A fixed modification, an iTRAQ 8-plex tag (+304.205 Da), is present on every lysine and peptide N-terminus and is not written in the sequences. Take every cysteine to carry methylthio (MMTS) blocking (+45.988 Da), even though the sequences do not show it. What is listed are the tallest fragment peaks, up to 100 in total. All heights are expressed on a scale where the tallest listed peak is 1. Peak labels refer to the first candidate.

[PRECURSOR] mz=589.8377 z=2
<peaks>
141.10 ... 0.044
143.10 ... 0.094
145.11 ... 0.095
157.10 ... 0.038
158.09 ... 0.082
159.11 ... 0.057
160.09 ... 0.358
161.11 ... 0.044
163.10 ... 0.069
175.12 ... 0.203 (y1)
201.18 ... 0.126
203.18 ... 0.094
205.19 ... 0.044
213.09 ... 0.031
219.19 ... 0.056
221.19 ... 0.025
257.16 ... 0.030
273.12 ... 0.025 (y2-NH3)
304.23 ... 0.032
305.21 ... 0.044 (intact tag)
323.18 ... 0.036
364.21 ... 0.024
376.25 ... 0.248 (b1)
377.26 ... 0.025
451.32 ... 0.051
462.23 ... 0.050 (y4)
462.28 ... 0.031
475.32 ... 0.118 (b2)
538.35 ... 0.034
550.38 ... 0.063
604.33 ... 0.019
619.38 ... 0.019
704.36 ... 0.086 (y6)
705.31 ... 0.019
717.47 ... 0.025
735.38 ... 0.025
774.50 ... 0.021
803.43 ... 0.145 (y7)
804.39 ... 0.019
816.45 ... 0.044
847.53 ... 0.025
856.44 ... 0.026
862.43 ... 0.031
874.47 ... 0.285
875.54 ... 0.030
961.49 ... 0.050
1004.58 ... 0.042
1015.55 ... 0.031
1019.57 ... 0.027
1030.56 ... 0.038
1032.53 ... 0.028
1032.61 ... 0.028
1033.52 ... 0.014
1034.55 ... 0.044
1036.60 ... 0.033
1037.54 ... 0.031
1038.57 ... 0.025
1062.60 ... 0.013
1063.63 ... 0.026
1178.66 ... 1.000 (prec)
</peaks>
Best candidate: AVIETADR
Certainty: fairly confident
Not ruled out: nothing close
Formula: C43[13C]7H87N14[15N]O17; Precursor error: -0.1 ppm; Share of listed intensity explained: 42%; Bond coverage: 4 of 7; Protein: Peptidyl-prolyl cis-trans isomerase D (PPID, Q08752); Protein positions: 258-265; Protein's organism: Homo sapiens; Precursor neutral mass: 1177.661 Da; Stretches of unproven order: I3-E4, T5-D7

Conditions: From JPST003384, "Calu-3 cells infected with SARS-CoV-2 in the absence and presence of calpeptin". Source organism: Homo sapiens. Sample details: strain: Calu-3; material: cells. The proteins underwent trypsin digestion. The mass spectrometer used for acquisition was TripleTOF 5600.